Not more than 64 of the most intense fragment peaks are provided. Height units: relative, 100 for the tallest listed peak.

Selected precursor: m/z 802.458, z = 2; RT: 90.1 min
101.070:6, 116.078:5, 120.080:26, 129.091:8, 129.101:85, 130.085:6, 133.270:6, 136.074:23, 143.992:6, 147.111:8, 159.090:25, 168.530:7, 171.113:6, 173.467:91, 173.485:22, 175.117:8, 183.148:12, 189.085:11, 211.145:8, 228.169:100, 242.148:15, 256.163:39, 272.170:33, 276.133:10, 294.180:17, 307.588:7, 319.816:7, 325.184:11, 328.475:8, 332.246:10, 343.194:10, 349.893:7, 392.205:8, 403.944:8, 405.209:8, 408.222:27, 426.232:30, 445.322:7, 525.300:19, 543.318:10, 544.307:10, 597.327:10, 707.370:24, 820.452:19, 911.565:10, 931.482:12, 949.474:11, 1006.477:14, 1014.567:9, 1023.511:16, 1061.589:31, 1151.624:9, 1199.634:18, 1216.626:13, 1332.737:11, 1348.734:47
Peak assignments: 101.070 is immonium Q; 120.080 is immonium F; 129.101 is a1; 130.085 is y1-NH3; 147.111 is y1; 171.113 is LG internal; 189.085 is ST internal; 228.169 is a2; 242.148 is LQ internal; 256.163 is b2; 294.180 is y2; 325.184 is b3-H2O; 343.194 is b3; 405.209 is y3-H2O; 426.232 is b4-H2O; 525.300 is b5-H2O; 707.370 is y6; 820.452 is y7; 931.482 is y8-NH3; 1061.589 is y9; 1348.734 is y12
Rank 1: (+57.02)-VVSTVLQLGNIEFK [65%]
Precursor neutral mass: 1602.901 Da

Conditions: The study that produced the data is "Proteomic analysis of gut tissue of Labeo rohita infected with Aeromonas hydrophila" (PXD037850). Sample from Labeo rohita. The protein sample was treated with trypsin for digestion. The spectra come from Orbitrap Fusion, and fragmentation was by HCD.